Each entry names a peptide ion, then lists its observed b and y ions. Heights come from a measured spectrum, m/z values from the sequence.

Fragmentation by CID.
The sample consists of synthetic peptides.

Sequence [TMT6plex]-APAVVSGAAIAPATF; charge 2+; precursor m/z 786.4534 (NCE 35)
267.134   3% "y2", 435.224   48% "y4", 506.261   56% "y5"
568.366   3% "b4", 619.345   6% "y6", 667.434   6% "b5"
690.382   5% "y7", 754.466   11% "b6", 882.525   7% "b8"
905.473   3% "y10", 953.562   8% "b9", 1004.541   1% "y11"
1066.646   88% "b10", 1137.683   100% "b11", 1271.699   1% "y14"

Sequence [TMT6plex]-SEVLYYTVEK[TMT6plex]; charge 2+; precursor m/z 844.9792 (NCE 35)
317.202   9% "b1", 376.276   37% "y1", 446.245   67% "b2"
505.318   36% "y2", 516.284   1% "y6^2+", 545.313   74% "b3"
604.387   29% "y3", 658.397   95% "b4", 686.882   5% "y9^2+"
705.434   67% "y4", 821.461   89% "b5", 868.498   83% "y5"
984.524   48% "b6", 1031.561   100% "y6", 1085.572   23% "b7"
1144.645   66% "y7", 1184.640   10% "b8", 1243.714   35% "y8"
1313.683   29% "b9", 1372.756   11% "y9"

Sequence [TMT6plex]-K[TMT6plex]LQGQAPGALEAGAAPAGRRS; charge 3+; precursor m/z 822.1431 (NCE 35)
262.151   2% "y2", 294.218   4% "b1^2+", 322.185   2% "y6^2+"
350.760   2% "b2^2+", 357.704   4% "y7^2+", 393.222   2% "y8^2+"
414.789   9% "b3^2+", 421.733   5% "y9^2+", 443.300   11% "b4^2+"
457.252   44% "y10^2+", 475.274   2% "y4", 507.329   72% "b5^2+"
521.773   7% "y11^2+", 542.848   84% "b6^2+", 546.311   5% "y5"
578.315   9% "y12^2+", 587.428   28% "b1", 591.374   7% "b7^2+"
613.834   7% "y13^2+", 619.885   63% "b8^2+", 642.344   14% "y14^2+"
643.363   18% "y6", 655.403   42% "b9^2+", 690.871   53% "y15^2+"
700.512   14% "b2", 711.945   96% "b10^2+", 714.401   18% "y7"
726.389   28% "y16^2+", 776.467   81% "b11^2+", 785.438   9% "y8"
790.419   61% "y17^2+", 811.985   14% "b12^2+", 828.571   11% "b3"
840.496   23% "b13^2+", 842.459   7% "y9", 876.014   37% "b14^2+"
882.959   7% "y19^2+", 885.592   12% "b4", 911.533   33% "b15^2+"
913.496   16% "y10", 939.501   46% "y20^2+", 960.059   7% "b16^2+"
995.578   7% "b17^2+", 1013.651   37% "b5", 1024.089   5% "b18^2+"
1042.539   9% "y11", 1084.688   61% "b6", 1102.139   21% "b19^2+"
1155.623   100% "y12", 1181.741   4% "b7", 1226.660   4% "y13"
1238.762   4% "b8", 1283.682   2% "y14", 1309.799   5% "b9"
1380.734   7% "y15", 1422.883   4% "b10", 1551.926   14% "b11"
1822.059   2% "b15"

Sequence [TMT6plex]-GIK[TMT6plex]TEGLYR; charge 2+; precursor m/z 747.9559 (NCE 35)
287.192   5% "b1", 338.182   4% "y2", 400.276   7% "b2"
429.794   2% "b4^2+", 451.266   1% "y3", 494.316   16% "b5^2+"
508.288   100% "y4", 522.826   13% "b6^2+", 548.322   6% "y7^2+"
579.368   34% "b7^2+", 604.864   9% "y8^2+", 637.330   6% "y5"
660.900   39% "b8^2+", 738.378   52% "y6", 757.534   10% "b3"
858.581   5% "b4", 987.624   74% "b5", 1044.645   7% "b6"
1095.636   11% "y7", 1157.729   16% "b7", 1208.720   6% "y8"
1320.793   40% "b8"

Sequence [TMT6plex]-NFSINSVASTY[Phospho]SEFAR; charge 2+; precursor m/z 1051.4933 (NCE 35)
344.213   32% "b1", 393.224   25% "y3", 491.282   40% "b2"
520.708   3% "y8^2+", 522.267   7% "y4", 556.226   1% "y9^2+"
578.314   61% "b3", 605.761   3% "y10^2+", 609.299   18% "y5"
691.398   53% "b4", 706.298   3% "y12^2+", 762.840   1% "y13^2+"
805.441   74% "b5", 806.356   36% "y14^2+", 852.329   16% "y6"
879.890   5% "y15^2+", 892.473   63% "b6", 953.376   33% "y7"
991.541   92% "b7", 1040.408   31% "y8", 1062.578   56% "b8"
1111.446   100% "y9", 1149.610   17% "b9", 1210.514   26% "y10"
1250.658   10% "b10", 1297.546   43% "y11", 1411.589   42% "y12"
1493.688   6% "b11", 1524.673   16% "y13", 1580.719   3% "b12"
1611.705   22% "y14", 1709.762   14% "b13", 1758.773   14% "y15"
1856.831   9% "b14", 1927.868   17% "b15"

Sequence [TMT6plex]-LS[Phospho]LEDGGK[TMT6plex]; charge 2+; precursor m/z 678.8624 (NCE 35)
343.254   35% "b1", 367.698   4% "y5^2+", 376.276   78% "y1"
424.240   1% "y6^2+", 433.297   11% "y2", 490.319   100% "y3"
507.739   9% "y7^2+", 510.253   11% "b2", 605.346   29% "y4"
623.337   15% "b3", 734.388   27% "y5", 752.379   15% "b4"
847.472   41% "y6", 867.406   44% "b5", 924.428   2% "b6"
981.449   25% "b7", 1014.471   26% "y7"

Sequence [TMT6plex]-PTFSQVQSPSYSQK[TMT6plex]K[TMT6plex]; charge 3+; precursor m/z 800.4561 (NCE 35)
367.270   2% "y2^2+", 376.276   24% "y1", 428.271   12% "b2"
431.300   4% "y3^2+", 474.816   16% "y4^2+", 556.347   12% "y5^2+"
575.339   16% "b3", 599.863   2% "y6^2+", 648.390   100% "y7^2+"
662.371   16% "b4", 691.906   55% "y8^2+", 733.534   22% "y2"
755.935   37% "y9^2+", 790.430   35% "b5", 805.469   2% "y10^2+"
861.592   16% "y3", 869.499   8% "y11^2+", 889.498   39% "b6"
913.015   24% "y12^2+", 948.624   29% "y4", 986.549   18% "y13^2+"
1012.546   27% "b14^2+", 1017.557   33% "b7", 1037.073   12% "y14^2+"
1104.589   39% "b8", 1111.688   14% "y5", 1198.720   8% "y6"
1201.641   2% "b9", 1288.673   4% "b10", 1295.772   35% "y7"
1382.804   16% "y8", 1510.863   6% "y9"

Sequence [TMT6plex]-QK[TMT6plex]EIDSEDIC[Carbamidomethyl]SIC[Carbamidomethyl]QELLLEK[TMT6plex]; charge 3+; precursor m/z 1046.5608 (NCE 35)
376.276   18% "y1", 505.318   9% "y2", 536.824   7% "b5^2+"
618.402   7% "y3", 631.355   2% "y8^2+", 644.861   4% "b7^2+"
687.897   2% "y9^2+", 702.375   14% "b8^2+", 715.487   2% "b2"
731.486   16% "y4", 758.917   7% "b9^2+", 811.428   4% "y11^2+"
838.932   7% "b10^2+", 844.529   9% "b3", 882.448   7% "b11^2+"
925.484   4% "y13^2+", 938.990   7% "b12^2+", 957.613   16% "b4"
973.613   7% "y6", 990.005   19% "y14^2+", 1019.005   100% "b13^2+"
1072.640   4% "b5", 1101.672   5% "y7", 1147.577   12% "y17^2+"
1159.672   5% "b6", 1204.098   18% "b16^2+", 1212.098   2% "y18^2+"
1260.640   18% "b17^2+", 1261.702   14% "y8", 1288.715   4% "b7"
1317.182   16% "b18^2+", 1374.786   4% "y9", 1381.703   12% "b19^2+"
1390.727   4% "y19^2+", 1403.742   5% "b8", 1461.818   4% "y10"
1516.826   4% "b9", 1621.849   4% "y11", 1734.933   2% "y12"

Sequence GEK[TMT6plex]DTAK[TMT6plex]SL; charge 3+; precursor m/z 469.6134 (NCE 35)
187.071   5% "b2", 219.134   16% "y2", 272.668   3% "b3^2+"
324.218   4% "y4^2+", 330.182   12% "b4^2+", 374.742   13% "y5^2+"
380.706   44% "b5^2+", 416.224   36% "b6^2+", 432.255   57% "y6^2+"
544.329   15% "b3", 576.392   43% "y3", 594.853   100% "b7^2+"
610.884   19% "y7^2+", 638.369   32% "b8^2+", 647.429   35% "y4"
659.356   15% "b4", 748.477   4% "y5", 760.404   3% "b5"

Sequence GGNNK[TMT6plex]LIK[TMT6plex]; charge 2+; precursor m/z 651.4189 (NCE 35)
229.093   3% "b3", 343.136   6% "b4", 376.276   59% "y1"
463.785   2% "b7^2+", 480.355   1% "y4^2+", 489.360   24% "y2"
537.376   3% "y5^2+", 594.397   7% "y6^2+", 602.444   8% "y3"
622.908   100% "y7^2+", 700.394   28% "b5", 813.478   30% "b6"
926.562   25% "b7", 959.702   10% "y4", 1073.745   13% "y5"

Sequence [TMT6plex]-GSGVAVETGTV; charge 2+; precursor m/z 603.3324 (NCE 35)
219.134   9% "y2", 276.155   6% "y3", 377.203   33% "y4"
506.246   70% "y5", 530.314   45% "b4", 676.351   9% "y7"
700.419   100% "b6", 829.462   61% "b7", 930.509   21% "b8"
987.531   21% "b9"

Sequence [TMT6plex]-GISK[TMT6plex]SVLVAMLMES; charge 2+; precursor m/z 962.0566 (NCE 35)
400.276   2% "b2", 487.308   2% "b3", 572.379   17% "b7^2+"
610.258   1% "y5", 621.913   30% "b8^2+", 657.431   63% "b9^2+"
681.295   1% "y6", 722.952   85% "b10^2+", 762.422   2% "y12^2+"
779.494   95% "b11^2+", 780.363   21% "y7", 818.964   2% "y13^2+"
844.566   5% "b4", 845.014   40% "b12^2+", 893.447   2% "y8"
909.535   100% "b13^2+", 931.598   12% "b5", 1030.666   5% "b6"
1143.750   5% "b7", 1242.819   9% "b8", 1313.856   5% "b9"
1444.896   1% "b10", 1523.837   1% "y12", 1557.980   1% "b11"

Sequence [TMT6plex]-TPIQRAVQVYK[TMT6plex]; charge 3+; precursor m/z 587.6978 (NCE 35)
188.642   2% "y1^2+", 270.173   1% "y2^2+", 331.218   28% "b1"
376.276   19% "y1", 383.737   1% "y4^2+", 413.261   13% "b5^2+"
428.271   1% "b2", 448.779   4% "b6^2+", 468.789   2% "y6^2+"
498.314   6% "b7^2+", 539.339   38% "y2", 541.355   17% "b3"
546.840   4% "y7^2+", 562.343   12% "b8^2+", 610.869   5% "y8^2+"
611.877   12% "b9^2+", 638.407   22% "y3", 667.411   4% "y9^2+"
669.413   7% "b4", 693.409   5% "b10^2+", 715.938   100% "y10^2+"
766.466   48% "y4", 865.534   6% "y5", 936.572   8% "y6"
995.620   2% "b7", 1222.747   2% "b9", 1385.810   1% "b10"

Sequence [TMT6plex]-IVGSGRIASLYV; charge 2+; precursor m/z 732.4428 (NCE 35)
281.150   6% "y2", 343.254   24% "b1", 400.253   10% "b6^2+"
442.323   17% "b2", 456.795   4% "b7^2+", 492.314   5% "b8^2+"
499.344   5% "b3", 535.830   19% "b9^2+", 586.376   4% "b4"
592.372   49% "b10^2+", 643.398   3% "b5", 665.387   2% "y6"
673.903   100% "b11^2+", 799.499   4% "b6", 821.488   2% "y7"
878.509   4% "y8", 912.583   1% "b7", 965.541   6% "y9"
983.620   4% "b8", 1022.563   40% "y10", 1070.652   3% "b9"
1121.631   62% "y11", 1183.736   12% "b10", 1346.799   2% "b11"